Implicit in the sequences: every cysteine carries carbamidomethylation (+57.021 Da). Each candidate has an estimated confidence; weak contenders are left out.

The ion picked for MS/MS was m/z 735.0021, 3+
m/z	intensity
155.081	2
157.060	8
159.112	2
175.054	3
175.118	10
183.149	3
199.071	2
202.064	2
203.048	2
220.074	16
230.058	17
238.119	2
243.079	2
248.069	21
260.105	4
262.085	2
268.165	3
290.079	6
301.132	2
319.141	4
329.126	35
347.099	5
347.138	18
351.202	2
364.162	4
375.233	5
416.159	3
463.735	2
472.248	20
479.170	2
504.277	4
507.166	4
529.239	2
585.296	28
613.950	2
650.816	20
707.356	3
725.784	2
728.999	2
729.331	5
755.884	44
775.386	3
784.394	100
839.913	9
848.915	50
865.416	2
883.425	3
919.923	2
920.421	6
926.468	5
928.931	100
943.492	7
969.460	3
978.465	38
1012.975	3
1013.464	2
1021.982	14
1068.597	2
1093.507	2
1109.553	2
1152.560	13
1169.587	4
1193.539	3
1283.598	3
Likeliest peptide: CSVCEGPIMPEPGREETVR
Probability correct: 99%
Close rivals: none in contention
Calculated mass: 2201.9868 Da | Explained intensity: 92% | Backbone bonds with an ion: 13 of 18 | Residues whose order the peaks leave open: P10-E11, P12-E15, T17-V18
Ions assigned: 928.931 (y16²⁺) | 784.394 (y14²⁺) | 848.915 (y15²⁺) | 755.884 (y13²⁺) | 978.465 (y17²⁺) | 329.126 (b3-H2O) | 585.296 (y10²⁺) | 248.069 (b2) | 472.248 (y8²⁺) | 650.816 (y11²⁺) | 347.138 (b3) | 230.058 (b2-H2O) | 220.074 (a2) | 1021.982 (y18²⁺) | 1152.560 (y10-NH3) | 175.118 (y1) | 839.913 (y15-H2O²⁺) | 943.492 (y8) | 920.421 (y16-NH3²⁺) | 290.079 (internal-CE) | 926.468 (y8-NH3) | 375.233 (y3) | 729.331 (precursor-H2O³⁺+i) | 347.099 (internal-CEG) | 504.277 (y4) | 1169.587 (y10) | 260.105 (internal-VC) | 319.141 (a3) | 507.166 (b4) | 775.386 (y14-H2O²⁺) | 1283.598 (y11-NH3) | 707.356 (y12²⁺) | 268.165 (internal-GPI) | 969.460 (y17-H2O²⁺) | 1012.975 (y18-H2O²⁺) | 919.923 (y16-H2O²⁺) | 262.085 (internal-CE-CO) | 728.999 (precursor-H2O³⁺) | 463.735 (y8-NH3²⁺) | 155.081 (internal-GP) | 479.170 (a4) | 1013.464 (y18-NH3²⁺)

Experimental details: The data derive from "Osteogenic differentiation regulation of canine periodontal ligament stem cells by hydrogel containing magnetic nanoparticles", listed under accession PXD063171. Taxonomy: Canis lupus lupus. Sample details: material: periodontal ligament stem cells. The sample was digested using trypsin. Instrument: Q Exactive.